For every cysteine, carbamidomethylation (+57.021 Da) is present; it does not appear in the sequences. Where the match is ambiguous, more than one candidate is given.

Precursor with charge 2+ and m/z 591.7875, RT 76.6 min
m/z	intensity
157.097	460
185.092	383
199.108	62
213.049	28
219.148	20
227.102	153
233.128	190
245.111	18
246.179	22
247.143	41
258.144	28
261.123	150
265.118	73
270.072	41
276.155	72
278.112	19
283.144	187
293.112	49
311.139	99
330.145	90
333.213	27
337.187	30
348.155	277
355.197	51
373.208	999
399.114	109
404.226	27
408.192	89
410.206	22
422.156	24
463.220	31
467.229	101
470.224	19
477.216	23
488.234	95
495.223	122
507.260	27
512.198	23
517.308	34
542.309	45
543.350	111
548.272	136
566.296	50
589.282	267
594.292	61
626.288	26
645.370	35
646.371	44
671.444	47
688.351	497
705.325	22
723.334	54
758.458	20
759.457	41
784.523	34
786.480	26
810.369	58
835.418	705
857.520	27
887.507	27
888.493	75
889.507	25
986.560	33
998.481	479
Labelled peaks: {"y2": 276.155, "y3": 373.208, "y4": 488.234, "y5": 589.282, "y6": 688.351, "y7": 835.418, "y8": 998.481, "y9++": 548.272, "b2": 185.092, "b3": 348.155, "b4": 495.223, "b5": 594.292, "b7": 810.369, "y2-H2O": 258.144, "y3-H2O": 355.197, "y4-H2O": 470.224, "b3-H2O": 330.145, "b4-H2O": 477.216, "a2": 157.097, "a4": 467.229, "a5": 566.296, "int(PE-CO)": 199.108, "int(FV-CO)": 219.148, "int(PE)": 227.102, "int(PY-CO)": 233.128, "int(FV)": 247.143, "int(PY)": 261.123, "int(YF-CO)": 283.144, "int(YF)": 311.139, "int(PYF)": 408.192, "int(YFV)": 410.206, "int(FVTD)": 463.220, "int(PYFV)": 507.260, "int(PYFVTD)": 723.334}
Peptide candidates:
#1 SPYFVTDPEK (99%)
PTMs: none; Precursor mass error: -0.0 ppm; Explained intensity: 84%; Bonds covered: 8 of 9; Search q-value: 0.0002; Organism: Aquifex aeolicus; Cleavage: one end was not made by the enzyme

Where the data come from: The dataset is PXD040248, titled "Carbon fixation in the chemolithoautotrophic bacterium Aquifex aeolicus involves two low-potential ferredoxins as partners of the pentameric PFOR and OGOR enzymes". Sample species: Aquifex aeolicus. Sample conditions: strain: VF5; material: cells; medium: SME mineral medium with thiosulfate under H2/CO2; time: late exponential phase; extract: total protein extract (5% SDS), S-Trap digestion. The proteins were cleaved with trypsin. Instrument: Q Exactive, HCD.